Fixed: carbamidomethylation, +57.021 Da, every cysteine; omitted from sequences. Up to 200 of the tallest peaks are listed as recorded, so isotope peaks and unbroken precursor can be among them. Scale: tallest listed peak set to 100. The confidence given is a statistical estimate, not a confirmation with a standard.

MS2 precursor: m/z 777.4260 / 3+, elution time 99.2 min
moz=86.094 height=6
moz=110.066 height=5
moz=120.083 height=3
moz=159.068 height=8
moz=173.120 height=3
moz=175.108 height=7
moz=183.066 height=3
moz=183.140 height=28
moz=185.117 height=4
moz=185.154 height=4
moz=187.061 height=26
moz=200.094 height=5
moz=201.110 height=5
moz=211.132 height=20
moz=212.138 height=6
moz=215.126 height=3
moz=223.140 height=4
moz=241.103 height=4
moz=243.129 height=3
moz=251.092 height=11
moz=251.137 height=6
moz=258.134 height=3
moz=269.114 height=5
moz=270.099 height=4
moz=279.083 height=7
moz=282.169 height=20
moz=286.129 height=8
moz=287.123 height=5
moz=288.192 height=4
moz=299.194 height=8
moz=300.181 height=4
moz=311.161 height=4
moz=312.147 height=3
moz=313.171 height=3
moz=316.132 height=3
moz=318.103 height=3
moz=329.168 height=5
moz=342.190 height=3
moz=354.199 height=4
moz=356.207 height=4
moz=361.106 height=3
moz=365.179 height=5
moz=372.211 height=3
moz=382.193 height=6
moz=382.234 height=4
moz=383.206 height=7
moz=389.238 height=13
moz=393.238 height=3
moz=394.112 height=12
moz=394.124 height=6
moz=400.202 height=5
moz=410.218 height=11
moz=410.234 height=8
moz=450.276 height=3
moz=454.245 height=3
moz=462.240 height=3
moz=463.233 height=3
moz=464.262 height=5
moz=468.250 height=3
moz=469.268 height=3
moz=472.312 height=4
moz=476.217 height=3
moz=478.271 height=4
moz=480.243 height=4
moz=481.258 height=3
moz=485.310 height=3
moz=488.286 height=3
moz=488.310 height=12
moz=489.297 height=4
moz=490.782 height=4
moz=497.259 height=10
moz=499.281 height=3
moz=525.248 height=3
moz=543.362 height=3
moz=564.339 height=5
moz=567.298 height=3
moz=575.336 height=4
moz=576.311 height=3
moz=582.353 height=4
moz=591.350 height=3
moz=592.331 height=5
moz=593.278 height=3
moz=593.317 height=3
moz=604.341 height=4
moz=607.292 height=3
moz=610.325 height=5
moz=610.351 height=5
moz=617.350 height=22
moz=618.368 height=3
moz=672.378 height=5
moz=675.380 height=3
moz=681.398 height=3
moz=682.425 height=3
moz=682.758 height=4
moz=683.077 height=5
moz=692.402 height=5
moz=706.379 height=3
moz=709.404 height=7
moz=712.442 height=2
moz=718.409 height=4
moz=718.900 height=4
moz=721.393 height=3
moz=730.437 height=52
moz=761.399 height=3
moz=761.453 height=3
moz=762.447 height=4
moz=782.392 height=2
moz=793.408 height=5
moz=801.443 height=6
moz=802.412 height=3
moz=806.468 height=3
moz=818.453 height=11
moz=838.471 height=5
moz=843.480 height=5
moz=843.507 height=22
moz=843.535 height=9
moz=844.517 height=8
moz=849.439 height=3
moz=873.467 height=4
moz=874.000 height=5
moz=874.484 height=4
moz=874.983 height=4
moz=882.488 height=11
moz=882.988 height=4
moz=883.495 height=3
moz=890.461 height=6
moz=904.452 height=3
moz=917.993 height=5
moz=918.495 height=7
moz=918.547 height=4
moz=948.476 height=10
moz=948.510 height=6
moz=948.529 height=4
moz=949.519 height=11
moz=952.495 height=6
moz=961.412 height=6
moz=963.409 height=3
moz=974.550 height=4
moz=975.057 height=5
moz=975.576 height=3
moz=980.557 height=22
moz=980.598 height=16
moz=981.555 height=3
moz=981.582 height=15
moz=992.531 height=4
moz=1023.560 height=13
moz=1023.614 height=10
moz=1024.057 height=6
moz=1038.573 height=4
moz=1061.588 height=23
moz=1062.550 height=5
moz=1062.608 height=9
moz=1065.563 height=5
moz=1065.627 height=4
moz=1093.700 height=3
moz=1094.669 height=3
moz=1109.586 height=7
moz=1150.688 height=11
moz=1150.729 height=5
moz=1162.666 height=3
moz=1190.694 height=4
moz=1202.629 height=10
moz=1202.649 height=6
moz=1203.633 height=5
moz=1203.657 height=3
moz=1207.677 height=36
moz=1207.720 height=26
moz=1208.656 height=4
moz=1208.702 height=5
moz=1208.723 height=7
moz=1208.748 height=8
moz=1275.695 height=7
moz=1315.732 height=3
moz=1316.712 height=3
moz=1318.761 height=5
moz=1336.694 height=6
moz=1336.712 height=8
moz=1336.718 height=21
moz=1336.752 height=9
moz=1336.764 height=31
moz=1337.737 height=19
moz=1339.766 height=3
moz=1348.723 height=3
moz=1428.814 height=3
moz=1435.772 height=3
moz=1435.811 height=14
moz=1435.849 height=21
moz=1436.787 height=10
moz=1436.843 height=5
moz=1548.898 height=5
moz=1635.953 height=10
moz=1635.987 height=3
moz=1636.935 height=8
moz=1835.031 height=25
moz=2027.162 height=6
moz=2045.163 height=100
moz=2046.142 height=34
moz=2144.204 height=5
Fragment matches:
- y2 +LR, 288.192
- y3 +T, 389.238
- y4 +V, 488.310
- y5 +E, 617.350
- y6 +I, 730.437
- y7 +I, 843.535
- y8 +H, 980.598
- y8^2+, 490.782
- y9 +I, 1093.700
- y10 +G, 1150.688
- y11 +G, 1207.720
- y11^2+, 604.341
- y12 +E, 1336.764
- y13 +V, 1435.811
- y13^2+, 718.409
- y14 +L, 1548.898
- y15 +S, 1635.953
- y15^2+, 818.453
- y16^2+ +Q, 882.488
- y17 +A, 1835.031
- y17^2+, 917.993
- y18^2+ +L, 974.550
- y19 +P, 2045.163
- y20 +V, 2144.204
- b3 +DAV, 286.129
- b4 +P, 383.206
- b6 +LA, 567.298
- b8 +QS, 782.392
- y3-NH3, 372.211
- y5-H2O^2+, 300.181
- y6-H2O, 712.442
- y11-NH3, 1190.694
- y12-H2O, 1318.761
- y13-H2O^2+, 709.404
- y16-H2O^2+, 873.467
- y16-NH3^2+, 874.000
- y19-H2O, 2027.162
- b4-H2O, 365.179
- b5-H2O, 478.271
- a3, 258.134
- int PLAQ, 410.234
- int PLAQS, 497.259
- int PLAQSL, 610.351
- immonium L/I, 86.094
- y13^2+ M+1, 718.900
- y16^2+ M+1, 882.988
- y16^2+ M+2, 883.495
- y17^2+ M+1, 918.495
- y18^2+ M+1, 975.057
- y11 M+1, 1208.723
- y15 M+1, 1636.935
- y19 M+1, 2046.142
Candidates:
1. DAVPLAQSLVEGGIHIIEVTLR, probability 0.99
Mods: none
Formula: C104H176N28O32
Calculated mass: 2329.3005 Da
Precursor error: -19.0 ppm
Intensity explained: 39%
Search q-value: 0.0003
Order not fixed by the main ion series: D1-A2, L21-R22

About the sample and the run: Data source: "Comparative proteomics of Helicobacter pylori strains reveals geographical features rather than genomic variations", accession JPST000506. The sample: organism: Helicobacter pylori. enzyme=trypsin.